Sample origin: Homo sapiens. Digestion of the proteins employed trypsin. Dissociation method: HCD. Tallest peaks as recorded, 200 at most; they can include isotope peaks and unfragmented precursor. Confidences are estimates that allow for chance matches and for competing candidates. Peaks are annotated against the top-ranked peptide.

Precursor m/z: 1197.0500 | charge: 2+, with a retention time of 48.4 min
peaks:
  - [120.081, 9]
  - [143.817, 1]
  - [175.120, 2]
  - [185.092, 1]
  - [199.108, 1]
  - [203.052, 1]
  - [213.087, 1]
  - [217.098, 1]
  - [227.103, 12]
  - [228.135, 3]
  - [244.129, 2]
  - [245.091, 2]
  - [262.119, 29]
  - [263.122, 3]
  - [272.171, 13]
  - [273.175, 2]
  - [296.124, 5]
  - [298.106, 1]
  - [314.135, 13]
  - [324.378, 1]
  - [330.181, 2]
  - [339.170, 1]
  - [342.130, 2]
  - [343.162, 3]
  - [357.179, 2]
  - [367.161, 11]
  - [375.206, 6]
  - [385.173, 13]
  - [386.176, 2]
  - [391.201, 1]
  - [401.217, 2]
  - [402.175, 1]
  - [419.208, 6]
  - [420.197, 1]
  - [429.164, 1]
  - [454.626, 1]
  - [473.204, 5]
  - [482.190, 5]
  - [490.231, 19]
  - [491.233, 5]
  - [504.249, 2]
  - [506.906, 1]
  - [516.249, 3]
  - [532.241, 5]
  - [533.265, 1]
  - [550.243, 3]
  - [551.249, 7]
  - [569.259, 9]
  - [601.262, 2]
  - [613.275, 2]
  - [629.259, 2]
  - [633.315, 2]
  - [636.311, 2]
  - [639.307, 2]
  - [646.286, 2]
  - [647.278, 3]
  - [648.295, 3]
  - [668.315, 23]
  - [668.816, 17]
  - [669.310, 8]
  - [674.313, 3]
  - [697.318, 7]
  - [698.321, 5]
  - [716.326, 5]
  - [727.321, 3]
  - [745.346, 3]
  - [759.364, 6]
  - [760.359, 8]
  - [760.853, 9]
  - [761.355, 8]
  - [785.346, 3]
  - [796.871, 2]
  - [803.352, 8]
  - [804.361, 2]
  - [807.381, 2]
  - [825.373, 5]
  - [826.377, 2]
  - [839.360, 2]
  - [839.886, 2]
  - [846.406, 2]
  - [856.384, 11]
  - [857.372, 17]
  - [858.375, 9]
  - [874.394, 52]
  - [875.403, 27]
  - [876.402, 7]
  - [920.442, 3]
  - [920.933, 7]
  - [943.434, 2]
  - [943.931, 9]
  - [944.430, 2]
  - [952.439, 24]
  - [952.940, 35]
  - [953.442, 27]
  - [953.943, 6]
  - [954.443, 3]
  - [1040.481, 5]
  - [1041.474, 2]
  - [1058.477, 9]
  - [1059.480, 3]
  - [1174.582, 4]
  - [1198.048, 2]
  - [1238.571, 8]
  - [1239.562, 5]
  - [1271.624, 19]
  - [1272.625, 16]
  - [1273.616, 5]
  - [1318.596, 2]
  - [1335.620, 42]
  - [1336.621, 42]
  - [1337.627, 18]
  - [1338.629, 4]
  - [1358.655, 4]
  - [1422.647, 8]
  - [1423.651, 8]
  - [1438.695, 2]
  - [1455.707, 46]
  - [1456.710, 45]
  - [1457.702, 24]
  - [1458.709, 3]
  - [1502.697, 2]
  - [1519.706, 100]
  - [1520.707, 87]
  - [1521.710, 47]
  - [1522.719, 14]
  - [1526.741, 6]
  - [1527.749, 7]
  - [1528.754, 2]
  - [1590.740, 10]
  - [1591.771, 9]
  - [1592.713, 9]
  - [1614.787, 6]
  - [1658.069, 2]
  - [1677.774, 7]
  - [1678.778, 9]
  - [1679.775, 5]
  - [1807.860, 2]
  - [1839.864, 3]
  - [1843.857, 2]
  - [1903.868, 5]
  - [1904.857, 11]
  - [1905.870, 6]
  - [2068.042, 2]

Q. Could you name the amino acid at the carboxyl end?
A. The residue is arginine (R).

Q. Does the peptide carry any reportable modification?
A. Yes, it has oxidation on M19.

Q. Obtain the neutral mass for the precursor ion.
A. Take the m/z, subtract 1.00728, multiply what remains by 2, and you get 2392.085 Da.

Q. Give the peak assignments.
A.
* 175.120 = y1
* 272.171 = y2
* 419.208 = y3
* 550.243 = y4
* 697.318 = y5
* 825.373 = y6
* 1238.571 = y10
* 1335.620 = y11
* 668.315 = y11++
* 1422.647 = y12
* 1519.706 = y13
* 760.359 = y13++
* 1590.740 = y14
* 1677.774 = y15
* 1903.868 = y17
* 952.439 = y17++
* 262.119 = b2
* 375.206 = b3
* 490.231 = b4
* 716.326 = b6
* 803.352 = b7
* 874.394 = b8
* 1058.477 = b10
* 1843.857 = b17
* 532.241 = y4-H2O
* 633.315 = y5-CH4SO
* 1271.624 = y11-CH4SO
* 1318.596 = y11-NH3
* 636.311 = y11-CH4SO++
* 1358.655 = y12-CH4SO
* 1455.707 = y13-CH4SO
* 1526.741 = y14-CH4SO
* 1839.864 = y17-CH4SO
* 920.442 = y17-CH4SO++
* 943.434 = y17-H2O++
* 943.931 = y17-NH3++
* 245.091 = b2-NH3
* 473.204 = b4-NH3
* 785.346 = b7-H2O
* 856.384 = b8-H2O
* 857.372 = b8-NH3
* 1040.481 = b10-H2O
* 1678.778 = b16-H2O
* 846.406 = a8
* 185.092 = int. PS
* 199.108 = int. PE-CO
* 213.087 = int. DP
* 227.103 = int. PE
* 228.135 = int. NL
* 296.124 = int. PES-H2O
* 314.135 = int. PES
* 342.130 = int. DPE
* 343.162 = int. NLD
* 385.173 = int. PESA
* 429.164 = int. DPES
* 569.259 = int. PESAPS
* 639.307 = int. PPSTQQ
* 120.081 = Imm-F
* 263.122 = b2 isotope
* 273.175 = y2 isotope
* 386.176 = int. PESA isotope
* 491.233 = b4 isotope
* 668.816 = y11++ isotope
* 698.321 = y5 isotope
* 804.361 = b7 isotope
* 826.377 = y6 isotope
* 858.375 = b8-NH3 isotope
* 875.403 = b8 isotope
* 876.402 = b8 2nd isotope
* 944.430 = y17-NH3++ isotope
* 952.940 = y17++ isotope
* 953.442 = y17++ 2nd isotope
* 953.943 = y17++ 3rd isotope
* 1059.480 = b10 isotope
* 1272.625 = y11-CH4SO isotope
* 1336.621 = y11 isotope
* 1337.627 = y11 2nd isotope
* 1338.629 = y11 3rd isotope
* 1423.651 = y12 isotope
* 1456.710 = y13-CH4SO isotope
* 1457.702 = y13-CH4SO 2nd isotope
* 1458.709 = y13-CH4SO 3rd isotope
* 1520.707 = y13 isotope
* 1521.710 = y13 2nd isotope
* 1522.719 = y13 3rd isotope
* 1527.749 = y14-CH4SO isotope
* 1528.754 = y14-CH4SO 2nd isotope
* 1679.775 = b16-H2O isotope
* 1904.857 = y17 isotope
* 1905.870 = y17 2nd isotope

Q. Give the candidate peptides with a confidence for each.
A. FNLDPESAPSPPSTQQFMM(ox)PR - very high, 98%